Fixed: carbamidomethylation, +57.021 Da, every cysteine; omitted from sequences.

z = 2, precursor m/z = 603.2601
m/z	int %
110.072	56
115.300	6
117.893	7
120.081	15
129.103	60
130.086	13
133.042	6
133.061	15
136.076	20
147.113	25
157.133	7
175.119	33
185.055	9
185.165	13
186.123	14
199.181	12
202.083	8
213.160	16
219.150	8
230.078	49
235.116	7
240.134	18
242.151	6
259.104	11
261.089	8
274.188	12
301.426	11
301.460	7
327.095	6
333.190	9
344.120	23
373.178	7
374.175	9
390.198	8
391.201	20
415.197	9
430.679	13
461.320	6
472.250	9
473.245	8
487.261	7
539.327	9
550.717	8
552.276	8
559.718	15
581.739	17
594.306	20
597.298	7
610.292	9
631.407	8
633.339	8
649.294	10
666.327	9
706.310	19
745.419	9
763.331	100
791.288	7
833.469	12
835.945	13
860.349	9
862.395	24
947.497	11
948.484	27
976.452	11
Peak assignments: 133.042 -> imm C(cam), 175.119 -> y1, 202.083 -> a2, 230.078 -> b2, 327.095 -> b3-NH3, 344.120 -> b3, 649.294 -> y5, 706.310 -> y6, 763.331 -> y7, 862.395 -> y8, 976.452 -> y9
Best candidate: NDNVGGGCWAR (confidence 99%)
Chemical formula: C48H72N18O17S
Precursor mass error: +1.1 ppm
Intensity explained: 30%
Backbone bonds with an ion: 6 of 10
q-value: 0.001
From protein: Galactocerebrosidase (galcb, Q7ZUD5)
Neutral mass: 1204.506 Da
Cleavage: one end was not made by the enzyme

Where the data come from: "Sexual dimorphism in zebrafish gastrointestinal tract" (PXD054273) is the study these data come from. Sample species: Danio rerio. Enzymatic digestion was performed using trypsin. The peptide ions were fragmented by HCD; the mass spectrometer was Q Exactive HF.